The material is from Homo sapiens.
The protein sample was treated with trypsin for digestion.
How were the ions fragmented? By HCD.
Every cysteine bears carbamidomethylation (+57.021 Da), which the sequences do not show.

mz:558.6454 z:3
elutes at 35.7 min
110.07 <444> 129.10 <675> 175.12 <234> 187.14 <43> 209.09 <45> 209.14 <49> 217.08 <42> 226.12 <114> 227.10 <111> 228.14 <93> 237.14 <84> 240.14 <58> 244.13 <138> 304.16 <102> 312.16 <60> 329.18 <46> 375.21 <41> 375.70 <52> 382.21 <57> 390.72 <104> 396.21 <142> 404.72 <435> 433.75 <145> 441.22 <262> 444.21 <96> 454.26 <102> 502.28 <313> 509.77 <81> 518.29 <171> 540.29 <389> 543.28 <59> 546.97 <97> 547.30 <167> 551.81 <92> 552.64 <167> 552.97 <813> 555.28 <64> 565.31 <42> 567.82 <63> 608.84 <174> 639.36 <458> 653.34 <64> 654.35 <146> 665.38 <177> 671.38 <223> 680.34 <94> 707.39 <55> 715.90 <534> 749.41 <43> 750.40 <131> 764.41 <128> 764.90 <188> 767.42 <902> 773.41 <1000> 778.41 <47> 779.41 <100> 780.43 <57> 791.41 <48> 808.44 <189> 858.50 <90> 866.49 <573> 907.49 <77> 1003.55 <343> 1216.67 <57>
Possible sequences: {"KDTLNVHVQVVHER": 0.99}
Mass error: +8.0 ppm
Protein: PR domain zinc finger protein 5 (PRDM5, Q9NQX1)
Residues: 444-457
Protein's organism: Homo sapiens
Observed mass: 1672.914 Da
Residues the ladder does not order: none
Peak assignments: 175.12 -> y1+ | 304.16 -> y2+ | 441.22 -> y3+ | 540.29 -> y4+ | 639.36 -> y5+ | 767.42 -> y6+ | 866.49 -> y7+ | 433.75 -> y7++ | 1003.55 -> y8+ | 502.28 -> y8++ | 551.81 -> y9++ | 1216.67 -> y10+ | 608.84 -> y10++ | 665.38 -> y11++ | 715.90 -> y12++ | 773.41 -> y13++ | 244.13 -> b2+ | 671.38 -> b6+ | 808.44 -> b7+ | 404.72 -> b7++ | 454.26 -> b8++ | 518.29 -> b9++ | 567.82 -> b10++ | 750.40 -> b13++ | 749.41 -> y6-H2O+ | 375.21 -> y6-H2O++ | 375.70 -> y6-NH3++ | 707.39 -> y12-NH3++ | 764.41 -> y13-H2O++ | 764.90 -> y13-NH3++ | 226.12 -> b2-H2O+ | 227.10 -> b2-NH3+ | 555.28 -> b5-NH3+ | 654.35 -> b6-NH3+ | 791.41 -> b7-NH3+ | 396.21 -> b7-NH3++ | 509.77 -> b9-NH3++ | 552.64 -> p-H2O+++ | 552.97 -> p-NH3+++ | 209.14 -> VH-CO internal | 217.08 -> DT internal | 228.14 -> LN internal | 237.14 -> VH internal | 329.18 -> TLN internal | 444.21 -> DTLN internal | 110.07 -> Imm-H